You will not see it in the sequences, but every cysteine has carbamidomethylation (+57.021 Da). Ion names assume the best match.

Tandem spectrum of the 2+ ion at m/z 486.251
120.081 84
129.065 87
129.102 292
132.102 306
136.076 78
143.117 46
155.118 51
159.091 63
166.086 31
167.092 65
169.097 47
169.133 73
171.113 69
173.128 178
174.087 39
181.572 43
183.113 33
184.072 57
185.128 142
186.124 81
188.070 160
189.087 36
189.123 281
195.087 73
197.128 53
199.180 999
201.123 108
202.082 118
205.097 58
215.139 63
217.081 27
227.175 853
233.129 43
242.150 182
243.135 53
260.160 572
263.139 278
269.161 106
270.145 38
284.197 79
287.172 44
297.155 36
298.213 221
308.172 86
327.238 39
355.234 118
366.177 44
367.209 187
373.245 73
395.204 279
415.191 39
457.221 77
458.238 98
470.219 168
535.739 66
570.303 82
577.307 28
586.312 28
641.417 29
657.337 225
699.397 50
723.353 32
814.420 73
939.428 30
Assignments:
- y1, 166.09
- y2, 263.14
- y4, 457.22
- y5, 570.30
- y6, 657.34
- b3, 202.08
- b3-H2O, 184.07
- b4-H2O, 297.16
- a3, 174.09
- immonium F, 120.08
Best match: GGSLSLGHPF
Probability correct: 90%
PTMs: none; Elemental formula: C44H66N12O13; Bond coverage: 6 of 9; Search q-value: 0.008; Observed mass: 970.487 Da; Order not shown by the fragments: G1-S3, G7-H8

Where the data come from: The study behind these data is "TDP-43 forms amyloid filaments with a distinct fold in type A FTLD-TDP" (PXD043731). Biological source: Homo sapiens. The study determines cryo-EM structures of assembled TDP-43 filaments from prefrontal cortex of individuals with type A FTLD-TDP. Mass spectrometry of the sarkosyl-insoluble, pronase-treated filament fraction was used to identify post-translational modifications of assembled TDP-43. The two runs are STAGE-tip fractions of chymotryptic digests; there is no control group. Cleaved with chymotrypsin. Acquired on Orbitrap Eclipse with HCD.